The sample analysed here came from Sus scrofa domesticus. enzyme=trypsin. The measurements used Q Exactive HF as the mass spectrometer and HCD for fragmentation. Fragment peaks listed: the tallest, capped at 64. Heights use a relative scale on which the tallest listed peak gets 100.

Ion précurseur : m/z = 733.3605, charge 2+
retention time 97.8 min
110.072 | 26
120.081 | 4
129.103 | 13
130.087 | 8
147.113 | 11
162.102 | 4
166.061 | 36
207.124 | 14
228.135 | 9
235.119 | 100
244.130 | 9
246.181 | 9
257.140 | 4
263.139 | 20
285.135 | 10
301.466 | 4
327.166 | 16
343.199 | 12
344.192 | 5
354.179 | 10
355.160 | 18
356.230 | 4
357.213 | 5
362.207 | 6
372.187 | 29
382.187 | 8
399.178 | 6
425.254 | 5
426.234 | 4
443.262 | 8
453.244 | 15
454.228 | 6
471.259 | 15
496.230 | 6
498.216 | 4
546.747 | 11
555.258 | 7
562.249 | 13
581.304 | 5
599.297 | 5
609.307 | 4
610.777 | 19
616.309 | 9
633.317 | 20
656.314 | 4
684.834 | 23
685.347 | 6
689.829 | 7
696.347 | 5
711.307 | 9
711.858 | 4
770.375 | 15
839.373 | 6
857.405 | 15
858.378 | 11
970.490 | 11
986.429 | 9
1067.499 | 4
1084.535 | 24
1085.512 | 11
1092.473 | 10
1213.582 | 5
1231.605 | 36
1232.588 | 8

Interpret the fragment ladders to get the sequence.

Precursor at m/z 733.3605 and 2+, hence neutral mass 1464.706 Da.

Starting from water plus a proton (19.018), the y series reads from the C-terminus:
y1 147.113: +128.095 = K
y2 246.181: +99.068 = V
y? 633.317: +387.136 = a stretch that the mass alone does not identify
y? 770.375: +137.058 = H
y? 857.405: +87.030 = S
y? 970.490: +113.085 = L/I
y? 1084.535: +114.045 = N
y? 1231.605: +147.070 = F
From the final y ion to the full peptide (MH+): 234.11 = a gap that fits A + Y, or F + S, or H + P (order open)

Beginning at a proton (1.007), read the b ions from the N-terminus:
b2 235.119: +234.112 = a gap that fits A + Y, or F + S, or H + P (order open)
b3 382.187: +147.068 = F
b4 496.230: +114.043 = N
b5 609.307: +113.077 = L/I
b6 696.347: +87.040 = S
b? 1092.473: +396.126 = a stretch that the mass alone does not identify
From the final b ion to the whole peptide (MH+ minus water): 355.23 = a stretch that the mass alone does not identify

Joining the ladders at b 1092.473 and y 633.317: 259.07 = a stretch that the mass alone does not identify
Joining the ladders at b 1092.473 and y 246.181: 128.07 = Q

The steps fix <234.112>FNLSH<259.07>QVK, where a mass stands for residues that they leave open. L is written for L/I.

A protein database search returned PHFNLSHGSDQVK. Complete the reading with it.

PH weighs 234.112, for the gap of 234.112.
GSD weighs 259.080, for the gap of 259.07.
The peptide's calculated mass is 1464.711 Da.

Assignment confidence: 0.99
Marked peaks:
- immonium H, 110.072
- immonium F, 120.081
- y1-H2O+, 129.103
- y1-NH3+, 130.087
- y1+, 147.113
- a2+, 207.124
- int. NL, 228.135
- b2+, 235.119
- y2+, 246.181
- int. HF-CO, 257.140
- int. HF, 285.135
- y3-H2O+, 356.230
- y3-NH3+, 357.213
- b3+, 382.187
- int. HFN, 399.178
- y4-H2O+, 471.259
- b4+, 496.230
- b10++, 546.747
- b5+, 609.307
- b11++, 610.777
- y11++, 616.309
- y6+, 633.317
- y12++, 684.834
- b6+, 696.347
- y7+, 770.375
- y8+, 857.405
- y9+, 970.490
- y10-NH3+, 1067.499
- y10+, 1084.535
- b10+, 1092.473
- y11-H2O+, 1213.582
- y11+, 1231.605